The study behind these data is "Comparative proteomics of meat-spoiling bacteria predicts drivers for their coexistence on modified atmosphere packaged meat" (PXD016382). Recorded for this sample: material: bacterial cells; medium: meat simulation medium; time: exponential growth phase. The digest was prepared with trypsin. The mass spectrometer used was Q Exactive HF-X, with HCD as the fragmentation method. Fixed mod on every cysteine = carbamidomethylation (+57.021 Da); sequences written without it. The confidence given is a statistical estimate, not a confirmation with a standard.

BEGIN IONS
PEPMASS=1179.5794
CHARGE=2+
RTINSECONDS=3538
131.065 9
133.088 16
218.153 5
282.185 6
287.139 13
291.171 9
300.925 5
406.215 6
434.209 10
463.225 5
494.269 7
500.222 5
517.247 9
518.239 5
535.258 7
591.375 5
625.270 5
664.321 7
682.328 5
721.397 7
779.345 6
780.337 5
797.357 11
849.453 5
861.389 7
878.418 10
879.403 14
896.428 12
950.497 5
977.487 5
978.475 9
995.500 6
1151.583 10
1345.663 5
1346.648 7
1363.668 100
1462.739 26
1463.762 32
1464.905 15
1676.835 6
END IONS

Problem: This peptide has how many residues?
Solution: 22 residues in total.

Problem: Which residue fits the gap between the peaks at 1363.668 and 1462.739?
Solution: Here the gap is 99.071, a match for valine (V) with its residue mass of 99.068.

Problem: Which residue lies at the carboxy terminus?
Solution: Lysine [K].

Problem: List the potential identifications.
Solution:
1. TANFTFDVVPDSNTGANLFEAK 0.99

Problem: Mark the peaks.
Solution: 218.15: y2, 287.14: b3, 406.22: a4, 434.21: b4, 463.23: int TFDV, 494.27: y4, 517.25: b5-H2O, 535.26: b5, 664.32: b6-H2O, 682.33: b6, 721.40: y6, 779.35: b7-H2O, 780.34: b7-NH3, 797.36: b7, 849.45: y8, 878.42: b8-H2O, 879.40: b8-NH3, 896.43: b8, 977.49: b9-H2O, 978.48: b9-NH3, 995.50: b9, 1151.58: y11, 1345.66: y13-H2O, 1346.65: y13-NH3, 1363.67: y13, 1462.74: y14, 1676.84: y16